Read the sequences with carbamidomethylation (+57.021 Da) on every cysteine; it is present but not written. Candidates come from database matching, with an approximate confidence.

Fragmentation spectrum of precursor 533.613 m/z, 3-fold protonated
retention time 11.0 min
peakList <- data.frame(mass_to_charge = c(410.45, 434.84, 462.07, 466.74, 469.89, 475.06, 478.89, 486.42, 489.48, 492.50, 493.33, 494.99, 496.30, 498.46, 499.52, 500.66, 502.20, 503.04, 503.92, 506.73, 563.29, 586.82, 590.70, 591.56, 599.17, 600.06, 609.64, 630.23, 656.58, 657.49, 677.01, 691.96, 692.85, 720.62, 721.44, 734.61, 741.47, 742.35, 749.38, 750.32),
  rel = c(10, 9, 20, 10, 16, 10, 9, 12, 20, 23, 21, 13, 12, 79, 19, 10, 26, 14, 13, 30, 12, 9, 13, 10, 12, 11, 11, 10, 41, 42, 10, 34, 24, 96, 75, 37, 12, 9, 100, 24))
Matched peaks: {"741.47": "y7", "749.38": "y15^2+", "586.82": "b12^2+"}
Rank 1: TGGADQSLQQGEGSK[+4.0251]K[+4.0251] (confidence 0.85)
Modified residues: a SILAC label on K15 and a SILAC label on K16
Calculated mass: 1597.8147 Da
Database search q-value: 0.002
From protein: Signal recognition particle 19 kDa protein (SRP19, P09132)
Position in protein: 122-137
Organism: Homo sapiens
Order taken from the database: G2-Q9, Q10-E12, G13-K16

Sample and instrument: Organism(s): Homo sapiens. The sample: strain: RPE-1; material: cell lysate; extract: GFP nanotrap immunoprecipitation; silac channels: GFP (light), GFP-SNX3 (medium), GFP-SNX12 (heavy). Digestion of the proteins employed trypsin. These are CID spectra acquired on LTQ Orbitrap Velos. Expect fragment mass errors of up to 0.5 m/z.